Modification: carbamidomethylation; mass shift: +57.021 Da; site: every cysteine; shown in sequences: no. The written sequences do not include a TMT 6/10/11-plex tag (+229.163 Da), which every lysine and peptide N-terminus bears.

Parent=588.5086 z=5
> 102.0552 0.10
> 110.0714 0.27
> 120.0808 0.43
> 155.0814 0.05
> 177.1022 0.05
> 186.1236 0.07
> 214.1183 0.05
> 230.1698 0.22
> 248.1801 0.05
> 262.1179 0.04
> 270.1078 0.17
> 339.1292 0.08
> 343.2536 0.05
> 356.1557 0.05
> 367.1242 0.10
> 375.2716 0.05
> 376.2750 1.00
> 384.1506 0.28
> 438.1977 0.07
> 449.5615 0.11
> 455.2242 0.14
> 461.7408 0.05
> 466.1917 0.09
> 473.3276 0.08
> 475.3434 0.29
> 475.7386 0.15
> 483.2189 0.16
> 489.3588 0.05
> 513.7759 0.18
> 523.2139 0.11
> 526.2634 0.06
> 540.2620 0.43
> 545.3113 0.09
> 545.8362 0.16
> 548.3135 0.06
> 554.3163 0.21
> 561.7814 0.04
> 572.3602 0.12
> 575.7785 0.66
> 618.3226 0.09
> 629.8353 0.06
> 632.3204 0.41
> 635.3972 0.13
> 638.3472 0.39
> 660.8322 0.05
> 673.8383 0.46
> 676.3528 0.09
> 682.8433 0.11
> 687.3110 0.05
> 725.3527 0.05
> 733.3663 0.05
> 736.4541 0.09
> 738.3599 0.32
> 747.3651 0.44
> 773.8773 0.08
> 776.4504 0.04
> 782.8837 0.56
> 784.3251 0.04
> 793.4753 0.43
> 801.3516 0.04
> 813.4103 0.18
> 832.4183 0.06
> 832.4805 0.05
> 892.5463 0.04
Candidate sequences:
1. SVEMHHEALTEAVPGDNVGFNVK	firm
Formula: C123[13C]8H206N32[15N]2O40S | Intensity explained: 78% | Backbone bonds with an ion: 16 of 22 | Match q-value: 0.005 | Source protein: Elongation factor 1-alpha (A0A2D1N515) | Precursor neutral mass: 2937.507 Da | Residues the ladder does not order: S1-E3, P14-N17, F20-N21
Ions assigned:
> 102.0552 0.10 (immonium E)
> 110.0714 0.27 (immonium H)
> 120.0808 0.43 (immonium F)
> 155.0814 0.05 (internal PG)
> 177.1022 0.05 (?)
> 186.1236 0.07 (internal NV-CO)
> 214.1183 0.05 (internal NV)
> 230.1698 0.22 (whole tag)
> 248.1801 0.05 (?)
> 262.1179 0.04 (internal FN)
> 270.1078 0.17 (internal PGD)
> 339.1292 0.08 (?)
> 343.2536 0.05 (?)
> 356.1557 0.05 (?)
> 367.1242 0.10 (?)
> 375.2716 0.05 (?)
> 376.2750 1.00 (y1)
> 384.1506 0.28 (internal PGDN)
> 438.1977 0.07 (?)
> 449.5615 0.11 (?)
> 455.2242 0.14 (?)
> 461.7408 0.05 (?)
> 466.1917 0.09 (?)
> 473.3276 0.08 (?)
> 475.3434 0.29 (y2)
> 475.7386 0.15 (b6^2)
> 483.2189 0.16 (internal PGDNV)
> 489.3588 0.05 (?)
> 513.7759 0.18 (?)
> 523.2139 0.11 (?)
> 526.2634 0.06 (?)
> 540.2620 0.43 (b7^2)
> 545.3113 0.09 (b3)
> 545.8362 0.16 (?)
> 548.3135 0.06 (?)
> 554.3163 0.21 (?)
> 561.7814 0.04 (?)
> 572.3602 0.12 (y3-NH3)
> 575.7785 0.66 (b8^2)
> 618.3226 0.09 (?)
> 629.8353 0.06 (y10-NH3^2)
> 632.3204 0.41 (b9^2)
> 635.3972 0.13 (?)
> 638.3472 0.39 (y10^2)
> 660.8322 0.05 (?)
> 673.8383 0.46 (b10-H2O^2)
> 676.3528 0.09 (b4)
> 682.8433 0.11 (b10^2)
> 687.3110 0.05 (?)
> 725.3527 0.05 (?)
> 733.3663 0.05 (?)
> 736.4541 0.09 (y4)
> 738.3599 0.32 (b11-H2O^2)
> 747.3651 0.44 (b11^2)
> 773.8773 0.08 (b12-H2O^2)
> 776.4504 0.04 (y5-NH3)
> 782.8837 0.56 (b12^2)
> 784.3251 0.04 (?)
> 793.4753 0.43 (y5)
> 801.3516 0.04 (?)
> 813.4103 0.18 (b5)
> 832.4183 0.06 (b13^2)
> 832.4805 0.05 (?)
> 892.5463 0.04 (y6)

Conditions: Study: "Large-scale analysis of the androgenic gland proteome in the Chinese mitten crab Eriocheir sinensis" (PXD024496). Source organism: Eriocheir sinensis. The protein sample was treated with trypsin for digestion. Instrument = Q Exactive HF; fragmentation = HCD.